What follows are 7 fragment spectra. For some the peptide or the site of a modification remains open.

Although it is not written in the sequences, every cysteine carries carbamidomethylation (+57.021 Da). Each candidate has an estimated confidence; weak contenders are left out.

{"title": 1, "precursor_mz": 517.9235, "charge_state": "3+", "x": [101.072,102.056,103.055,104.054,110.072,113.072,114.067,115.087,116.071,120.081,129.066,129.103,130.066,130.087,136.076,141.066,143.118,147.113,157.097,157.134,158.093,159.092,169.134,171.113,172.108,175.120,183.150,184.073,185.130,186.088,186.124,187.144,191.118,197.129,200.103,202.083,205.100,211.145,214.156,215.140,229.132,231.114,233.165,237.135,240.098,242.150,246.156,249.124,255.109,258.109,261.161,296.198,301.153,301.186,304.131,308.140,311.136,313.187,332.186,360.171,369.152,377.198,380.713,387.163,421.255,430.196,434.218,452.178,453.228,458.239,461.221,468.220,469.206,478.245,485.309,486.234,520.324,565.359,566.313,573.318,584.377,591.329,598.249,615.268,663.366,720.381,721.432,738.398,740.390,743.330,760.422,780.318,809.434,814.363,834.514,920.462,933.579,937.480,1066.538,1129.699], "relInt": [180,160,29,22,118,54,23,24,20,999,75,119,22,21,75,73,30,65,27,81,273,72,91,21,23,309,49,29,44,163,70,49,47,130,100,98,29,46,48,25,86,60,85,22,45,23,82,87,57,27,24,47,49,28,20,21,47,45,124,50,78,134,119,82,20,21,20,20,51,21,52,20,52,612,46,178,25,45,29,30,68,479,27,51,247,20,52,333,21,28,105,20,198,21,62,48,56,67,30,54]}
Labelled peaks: 175.120 y1; 246.156 y2; 377.198 y3; 478.245 y4; 591.329 y5; 738.398 y6; 809.434 y7; 1066.538 y9; 186.088 b2; 387.163 b4; 486.234 b5; 615.268 b6; 743.330 b7; 814.363 b8; 229.132 y2-NH3; 360.171 y3-NH3; 461.221 y4-NH3; 231.114 y4-NH3^2; 573.318 y5-H2O; 720.381 y6-H2O; 920.462 y8-NH3; 255.109 b3-H2O; 369.152 b4-H2O; 468.220 b5-H2O; 469.206 b5-NH3; 598.249 b6-NH3; 158.093 a2; 458.239 a5; 172.108 internal-QA-CO; 184.073 internal-SN-H2O; 187.144 internal-LT-CO; 197.129 internal-LT-H2O; 200.103 internal-QA; 202.083 internal-SN; 215.140 internal-LT; 233.165 internal-FL-CO; 240.098 internal-EQ-H2O; 258.109 internal-EQ; 261.161 internal-FL; 301.153 internal-SNV; 304.131 internal-TMA; 430.196 internal-SNVE; 101.072 imm(Q); 102.056 imm(E); 104.054 imm(M); 120.081 imm(F)
Hits:
1. NASNVEQAFLTMAR [secure]
Monoisotopic mass: 1550.7511 Da | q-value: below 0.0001 | Organism: Neurospora crassa | Observed mass: 1550.749 Da

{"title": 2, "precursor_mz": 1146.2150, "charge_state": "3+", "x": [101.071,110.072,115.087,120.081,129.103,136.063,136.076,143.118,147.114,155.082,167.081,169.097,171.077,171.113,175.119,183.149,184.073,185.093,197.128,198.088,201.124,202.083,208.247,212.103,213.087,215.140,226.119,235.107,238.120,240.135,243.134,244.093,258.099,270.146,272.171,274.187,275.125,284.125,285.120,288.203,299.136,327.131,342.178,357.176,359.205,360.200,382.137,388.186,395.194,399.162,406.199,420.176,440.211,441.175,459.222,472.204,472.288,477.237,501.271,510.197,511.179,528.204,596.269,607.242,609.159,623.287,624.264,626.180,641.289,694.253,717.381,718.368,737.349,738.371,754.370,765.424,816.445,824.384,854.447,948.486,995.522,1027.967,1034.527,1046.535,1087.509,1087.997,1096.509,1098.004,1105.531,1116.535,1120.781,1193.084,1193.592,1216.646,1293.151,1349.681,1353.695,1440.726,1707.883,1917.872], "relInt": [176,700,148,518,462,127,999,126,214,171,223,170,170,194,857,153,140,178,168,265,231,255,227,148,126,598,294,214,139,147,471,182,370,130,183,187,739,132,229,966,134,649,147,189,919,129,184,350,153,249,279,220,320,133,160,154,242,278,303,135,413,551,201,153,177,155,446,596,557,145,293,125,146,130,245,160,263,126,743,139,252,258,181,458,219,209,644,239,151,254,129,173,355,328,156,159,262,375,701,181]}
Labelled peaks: 175.119 y1; 359.205 y3; 472.288 y4; 717.381 y6; 816.445 y7; 1046.535 y9; 1216.646 y11; 1353.695 y12; 1440.726 y13; 1707.883 y16; 854.447 y16^2; 948.486 y18^2; 1034.527 y20^2; 1193.084 y23^2; 1293.151 y25^2; 1349.681 y26^2; 202.083 b2; 626.180 b5; 342.178 y3-NH3; 184.073 b2-H2O; 285.120 b3-H3PO4; 399.162 b4-H3PO4; 528.204 b5-H3PO4; 609.159 b5-NH3; 641.289 b6-H3PO4; 754.370 b7-H3PO4; 357.176 internal-NEI; 110.072 imm(H); 1193.592 y23^2+i
Hits:
1. SNT(+79.97)NEILSISTETASTPGISHAVTEVNMLPSR [uncertain]
2. S(+79.97)NTNEILSISTETASTPGISHAVTEVNMLPSR [outside chance]
The doubt is over which residue is modified.
Organism: Neurospora crassa | Observed mass: 3435.623 Da

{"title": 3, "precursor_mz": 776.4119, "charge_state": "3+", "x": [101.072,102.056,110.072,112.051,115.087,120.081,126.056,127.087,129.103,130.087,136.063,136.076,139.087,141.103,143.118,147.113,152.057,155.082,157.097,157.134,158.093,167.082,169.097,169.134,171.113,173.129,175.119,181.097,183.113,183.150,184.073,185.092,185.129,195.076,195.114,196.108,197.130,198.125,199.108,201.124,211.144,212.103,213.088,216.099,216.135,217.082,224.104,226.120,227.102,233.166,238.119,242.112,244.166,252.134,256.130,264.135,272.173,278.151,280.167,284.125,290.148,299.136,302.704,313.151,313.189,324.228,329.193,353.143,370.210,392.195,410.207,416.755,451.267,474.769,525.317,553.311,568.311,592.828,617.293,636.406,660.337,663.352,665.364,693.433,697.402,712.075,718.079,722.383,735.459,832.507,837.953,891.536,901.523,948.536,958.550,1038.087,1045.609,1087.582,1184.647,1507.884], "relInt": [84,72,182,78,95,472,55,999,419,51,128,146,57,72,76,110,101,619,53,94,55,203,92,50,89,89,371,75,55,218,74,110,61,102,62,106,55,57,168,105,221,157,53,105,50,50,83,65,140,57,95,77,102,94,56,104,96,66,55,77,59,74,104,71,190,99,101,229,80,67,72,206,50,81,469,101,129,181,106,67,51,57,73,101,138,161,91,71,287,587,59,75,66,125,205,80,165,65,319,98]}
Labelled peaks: 175.119 y1; 272.173 y2; 329.193 y3; 525.317 y5; 735.459 y7; 832.507 y8; 416.755 y8^2; 155.082 b2; 252.134 b3; 410.207 b5; 722.383 b8; 1045.609 b11; 158.093 y1-NH3; 901.523 y9-H3PO4; 451.267 y9-H3PO4^2; 958.550 y10-H3PO4; 1087.582 y11-H3PO4; 1184.647 y12-H3PO4; 592.828 y12-H3PO4^2; 1507.884 y15-H3PO4; 1038.087 y21-H3PO4^2; 392.195 b5-H2O; 127.087 a2; 224.104 internal-GPS-H2O; 238.119 internal-PTG-H2O; 242.112 internal-GPS; 256.130 internal-PTG; 284.125 internal-PEG; 313.189 internal-PSK; 324.228 internal-PLL; 370.210 internal-GPSK; 568.311 internal-PTGPSK; 636.406 internal-PSKPLL; 102.056 imm(E)
Hits:
1. GPPTGPSKPLLPEGS(+79.97)PPIPVGPR [secure]
Monoisotopic mass: 2326.2086 Da | Organism: Neurospora crassa | Observed mass: 2326.214 Da

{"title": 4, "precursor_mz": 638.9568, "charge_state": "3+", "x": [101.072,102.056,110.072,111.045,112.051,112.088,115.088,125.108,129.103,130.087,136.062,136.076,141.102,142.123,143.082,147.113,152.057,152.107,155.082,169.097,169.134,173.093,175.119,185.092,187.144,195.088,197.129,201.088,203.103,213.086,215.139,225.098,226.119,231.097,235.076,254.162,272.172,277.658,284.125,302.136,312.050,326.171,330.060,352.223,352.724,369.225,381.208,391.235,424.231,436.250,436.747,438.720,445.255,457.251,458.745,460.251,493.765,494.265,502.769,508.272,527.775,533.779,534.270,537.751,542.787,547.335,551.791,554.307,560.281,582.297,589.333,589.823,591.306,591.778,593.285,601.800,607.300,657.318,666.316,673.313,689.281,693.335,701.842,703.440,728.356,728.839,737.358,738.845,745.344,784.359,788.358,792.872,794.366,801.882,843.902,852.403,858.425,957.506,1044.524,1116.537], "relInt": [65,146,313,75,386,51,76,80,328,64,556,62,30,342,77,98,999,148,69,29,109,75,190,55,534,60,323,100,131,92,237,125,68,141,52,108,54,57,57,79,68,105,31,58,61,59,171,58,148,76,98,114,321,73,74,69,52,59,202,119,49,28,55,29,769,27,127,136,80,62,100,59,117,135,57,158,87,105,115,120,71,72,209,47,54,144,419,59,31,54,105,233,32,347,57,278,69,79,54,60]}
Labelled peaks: 147.113 y1; 391.235 y3; 547.335 y4; 703.440 y5; 352.223 y5^2; 445.255 y7^2; 502.769 y8^2; 560.281 y9^2; 215.139 b2; 129.103 y1-H2O; 130.087 y1-NH3; 436.250 y7-H2O^2; 493.765 y8-H2O^2; 601.800 y10-H3PO4^2; 666.316 y11-H3PO4^2; 701.842 y12-H3PO4^2; 737.358 y13-H3PO4^2; 801.882 y14-H3PO4^2; 852.403 y15-H3PO4^2; 197.129 b2-H2O; 326.171 b3-H2O; 187.144 a2; 284.125 internal-TEA-H2O; 302.136 internal-TEA; 102.056 imm(E); 112.088 imm(R-NH3); 494.265 y8-H2O^2+i
Hits:
1. LTEAAET(+79.97)DDGERRPFK [secure]
Monoisotopic mass: 1913.8520 Da | Organism: Neurospora crassa | Observed mass: 1913.849 Da

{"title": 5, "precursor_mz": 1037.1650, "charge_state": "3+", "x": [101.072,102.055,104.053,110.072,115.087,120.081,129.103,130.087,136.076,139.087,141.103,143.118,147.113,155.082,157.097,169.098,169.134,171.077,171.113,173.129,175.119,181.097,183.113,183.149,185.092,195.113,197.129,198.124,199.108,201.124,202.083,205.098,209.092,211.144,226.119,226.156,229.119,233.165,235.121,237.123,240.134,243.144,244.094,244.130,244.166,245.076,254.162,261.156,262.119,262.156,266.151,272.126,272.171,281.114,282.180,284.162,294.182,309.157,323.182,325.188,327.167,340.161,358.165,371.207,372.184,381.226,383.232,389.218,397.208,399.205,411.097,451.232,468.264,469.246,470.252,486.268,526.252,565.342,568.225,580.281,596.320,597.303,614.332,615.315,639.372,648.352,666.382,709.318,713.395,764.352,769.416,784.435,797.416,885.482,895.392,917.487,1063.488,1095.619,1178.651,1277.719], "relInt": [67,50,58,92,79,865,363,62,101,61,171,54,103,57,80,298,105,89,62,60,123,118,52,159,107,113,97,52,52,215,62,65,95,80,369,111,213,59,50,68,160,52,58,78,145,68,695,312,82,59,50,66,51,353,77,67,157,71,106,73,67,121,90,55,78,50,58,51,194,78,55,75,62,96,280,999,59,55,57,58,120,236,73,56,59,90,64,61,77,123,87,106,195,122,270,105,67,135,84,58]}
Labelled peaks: 147.113 y1; 261.156 y2; 389.218 y3; 195.113 y3^2; 486.268 y4; 614.332 y5; 713.395 y6; 784.435 y7; 885.482 y8; 1095.619 y10; 254.162 b2; 568.225 b4; 764.352 b6; 895.392 b7; 1063.488 b9; 129.103 y1-H2O; 130.087 y1-NH3; 243.144 y2-H2O; 244.130 y2-NH3; 371.207 y3-H2O; 372.184 y3-NH3; 469.246 y4-NH3; 235.121 y4-NH3^2; 597.303 y5-NH3; 1178.651 y11-H3PO4; 1277.719 y12-H3PO4; 639.372 y12-H3PO4^2; 323.182 b3-H3PO4; 470.252 b4-H3PO4; 666.382 b6-H3PO4; 797.416 b7-H3PO4; 580.281 b10-NH3^2; 141.103 internal-PA-CO; 143.118 internal-AV-CO; 169.098 internal-PA; 169.134 internal-PV-CO; 171.113 internal-AV; 173.129 internal-SI-CO; 183.113 internal-SI-H2O; 183.149 internal-PL-CO; 197.129 internal-PV; 198.124 internal-QP-CO; 201.124 internal-SI; 202.083 internal-NS; 211.144 internal-PL; 226.119 internal-QP; 229.119 internal-LD; 244.094 internal-EN; 245.076 internal-DE; 282.180 internal-PAL; 325.188 internal-VQP; 340.161 internal-PQN; 358.165 internal-LDE; 383.232 internal-PLTA; 397.208 internal-PALD; 399.205 internal-VMPA; 526.252 internal-PALDE; 101.072 imm(Q); 102.055 imm(E); 104.053 imm(M); 120.081 imm(F)
Hits:
1. RPS(+79.97)FPVMPALDENSIVT(+79.97)PLTAVQPQNK [probable]
2. RPS(+79.97)FPVMPALDENS(+79.97)IVTPLTAVQPQNK [outside chance]
The doubt is over which residue is modified.
Monoisotopic mass: 3108.4756 Da | Organism: Neurospora crassa | Observed mass: 3108.473 Da

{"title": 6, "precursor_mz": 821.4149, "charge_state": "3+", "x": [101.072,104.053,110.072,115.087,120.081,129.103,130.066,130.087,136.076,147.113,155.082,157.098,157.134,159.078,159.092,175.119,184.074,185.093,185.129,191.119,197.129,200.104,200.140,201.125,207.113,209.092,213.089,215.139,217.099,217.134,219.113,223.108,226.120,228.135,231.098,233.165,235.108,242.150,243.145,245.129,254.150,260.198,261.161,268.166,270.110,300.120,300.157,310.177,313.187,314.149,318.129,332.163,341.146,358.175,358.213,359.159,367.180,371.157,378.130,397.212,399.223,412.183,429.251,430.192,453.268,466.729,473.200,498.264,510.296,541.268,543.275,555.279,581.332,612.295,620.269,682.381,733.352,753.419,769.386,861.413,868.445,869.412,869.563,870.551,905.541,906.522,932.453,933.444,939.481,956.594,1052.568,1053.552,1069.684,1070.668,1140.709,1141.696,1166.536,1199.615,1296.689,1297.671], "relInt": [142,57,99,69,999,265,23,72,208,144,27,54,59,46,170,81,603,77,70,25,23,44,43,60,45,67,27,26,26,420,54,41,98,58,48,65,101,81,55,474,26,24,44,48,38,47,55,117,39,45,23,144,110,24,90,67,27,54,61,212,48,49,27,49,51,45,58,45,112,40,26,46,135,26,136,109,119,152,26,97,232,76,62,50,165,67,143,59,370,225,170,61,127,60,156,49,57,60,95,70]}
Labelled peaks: 147.113 y1; 310.177 y2; 397.212 y3; 510.296 y4; 581.332 y5; 682.381 y6; 753.419 y7; 868.445 y8; 939.481 y9; 1052.568 y10; 1296.689 y12; 243.145 b2; 358.175 b3; 473.200 b4; 620.269 b5; 733.352 b6; 367.180 b6^2; 861.413 b7; 932.453 b8; 466.729 b8^2; 1166.536 b10; 129.103 y1-H2O; 130.087 y1-NH3; 226.120 b2-NH3; 341.146 b3-NH3; 157.098 internal-SP-CO; 157.134 internal-IA-CO; 185.093 internal-SP; 185.129 internal-IA; 191.119 internal-AF-CO; 200.104 internal-QA; 201.125 internal-LS; 207.113 internal-FS-CO; 217.099 internal-FS-H2O; 217.134 internal-PF-CO; 219.113 internal-AF; 233.165 internal-FL-CO; 235.108 internal-FS; 242.150 internal-LQ; 245.129 internal-PF; 261.161 internal-FL; 300.157 internal-IAD; 313.187 internal-LQA; 314.149 internal-FSP-H2O; 332.163 internal-FSP; 358.213 internal-PFI; 359.159 internal-KDD; 378.130 internal-DDF; 429.251 internal-PFIA; 101.072 imm(Q); 120.081 imm(F); 136.076 imm(Y)
Hits:
1. NKDDFLQAFSPFIADATALSYK [secure]
Monoisotopic mass: 2461.2165 Da | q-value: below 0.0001 | Organism: Neurospora crassa | Observed mass: 2461.223 Da

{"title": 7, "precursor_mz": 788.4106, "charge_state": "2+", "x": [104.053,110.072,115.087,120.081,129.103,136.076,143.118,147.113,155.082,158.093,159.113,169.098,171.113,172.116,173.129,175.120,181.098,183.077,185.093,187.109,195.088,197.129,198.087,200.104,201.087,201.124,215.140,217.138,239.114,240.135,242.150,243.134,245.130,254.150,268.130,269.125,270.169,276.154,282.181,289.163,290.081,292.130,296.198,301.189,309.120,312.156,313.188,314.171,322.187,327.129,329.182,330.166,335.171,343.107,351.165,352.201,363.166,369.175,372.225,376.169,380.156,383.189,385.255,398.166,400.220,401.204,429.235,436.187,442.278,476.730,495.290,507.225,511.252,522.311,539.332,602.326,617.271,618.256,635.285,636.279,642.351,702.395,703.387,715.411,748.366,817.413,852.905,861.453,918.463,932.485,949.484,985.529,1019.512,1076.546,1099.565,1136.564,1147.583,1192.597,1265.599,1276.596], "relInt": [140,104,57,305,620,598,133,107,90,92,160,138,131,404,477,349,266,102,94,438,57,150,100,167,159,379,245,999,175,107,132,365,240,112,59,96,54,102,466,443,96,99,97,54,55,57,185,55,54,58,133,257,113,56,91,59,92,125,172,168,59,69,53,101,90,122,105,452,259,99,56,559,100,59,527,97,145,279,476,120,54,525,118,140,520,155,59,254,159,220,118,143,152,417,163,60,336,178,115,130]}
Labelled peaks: 147.113 y1; 276.154 y2; 436.187 y3; 507.225 y4; 635.285 y5; 748.366 y6; 861.453 y7; 932.485 y8; 1019.512 y9; 1076.546 y10; 1147.583 y11; 187.109 b2; 429.235 b4; 129.103 y1-H2O; 617.271 y5-H2O; 618.256 y5-NH3; 169.098 b2-H2O; 282.181 b3-H2O; 159.113 a2; 312.156 internal-SIE-H2O; 313.188 internal-IQA; 314.171 internal-IEA; 329.182 internal-GSAL; 330.166 internal-SIE; 401.204 internal-SIEA
Hits:
1. VSIEAGSALIQACEK [secure]
Monoisotopic mass: 1574.7974 Da | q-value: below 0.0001 | Organism: Neurospora crassa | Observed mass: 1574.807 Da

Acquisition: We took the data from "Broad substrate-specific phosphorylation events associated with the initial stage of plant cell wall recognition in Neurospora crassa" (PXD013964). The sample originates from Neurospora crassa. The proteins were cleaved with trypsin. The measurements were made on Q Exactive.